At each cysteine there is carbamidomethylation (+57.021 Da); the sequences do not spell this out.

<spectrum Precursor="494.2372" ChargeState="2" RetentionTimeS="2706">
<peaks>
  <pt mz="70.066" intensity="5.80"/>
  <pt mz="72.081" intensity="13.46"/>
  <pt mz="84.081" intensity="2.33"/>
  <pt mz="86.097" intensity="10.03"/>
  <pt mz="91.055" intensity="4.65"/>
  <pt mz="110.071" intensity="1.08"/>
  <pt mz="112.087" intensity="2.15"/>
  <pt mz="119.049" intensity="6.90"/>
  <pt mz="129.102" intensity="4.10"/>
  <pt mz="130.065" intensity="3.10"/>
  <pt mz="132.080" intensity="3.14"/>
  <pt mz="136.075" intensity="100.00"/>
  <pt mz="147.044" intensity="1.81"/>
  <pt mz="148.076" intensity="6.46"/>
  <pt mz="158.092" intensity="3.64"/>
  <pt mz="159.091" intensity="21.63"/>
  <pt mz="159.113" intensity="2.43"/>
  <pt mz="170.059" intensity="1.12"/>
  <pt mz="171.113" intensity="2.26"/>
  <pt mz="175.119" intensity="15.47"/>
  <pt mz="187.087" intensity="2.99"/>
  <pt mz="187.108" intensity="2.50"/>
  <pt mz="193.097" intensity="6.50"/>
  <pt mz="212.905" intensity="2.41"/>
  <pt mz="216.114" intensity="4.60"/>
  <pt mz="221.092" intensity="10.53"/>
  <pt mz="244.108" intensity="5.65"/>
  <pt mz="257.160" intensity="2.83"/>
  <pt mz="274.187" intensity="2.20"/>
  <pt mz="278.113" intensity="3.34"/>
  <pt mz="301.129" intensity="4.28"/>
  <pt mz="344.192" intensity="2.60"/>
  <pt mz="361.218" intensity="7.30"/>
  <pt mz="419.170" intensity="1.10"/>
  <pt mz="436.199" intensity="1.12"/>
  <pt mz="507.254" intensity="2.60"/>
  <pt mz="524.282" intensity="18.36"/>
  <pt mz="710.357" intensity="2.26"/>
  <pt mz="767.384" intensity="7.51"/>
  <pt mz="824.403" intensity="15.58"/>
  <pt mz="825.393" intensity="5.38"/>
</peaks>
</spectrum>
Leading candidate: YGGWYSVR (prob. 0.99)
Modified residues: none
Chemical formula: C47H62N12O12
Intensity explained: 80%
Order not fixed by the main ion series: none
Peaks accounted for:
* 136.075 = imm Y
* 159.091 = imm W
* 524.282 = y4
* 824.403 = y7
* 175.119 = y1
* 72.081 = imm V
* 221.092 = b2
* 767.384 = y6
* 361.218 = y3
* 193.097 = a2
* 244.108 = internal-GW
* 216.114 = internal-GW-CO
* 301.129 = internal-GGW
* 158.092 = y1-NH3
* 278.113 = b3
* 257.160 = y2-NH3
* 344.192 = y3-NH3
* 507.254 = y4-NH3
* 187.108 = internal-SV
* 159.113 = internal-SV-CO
* 710.357 = y5
* 274.187 = y2
* 112.087 = imm R-NH3

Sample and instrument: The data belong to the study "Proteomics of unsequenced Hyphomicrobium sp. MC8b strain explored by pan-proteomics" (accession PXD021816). The sample was taken from Hyphomicrobium sp. MC8b. Conditions of this sample: strain: MC8b; material: cells; medium: mineral minimal medium; time: exponential phase; genome: PRJEB40967. Digestion enzyme: trypsin. Instrument: Q Exactive HF.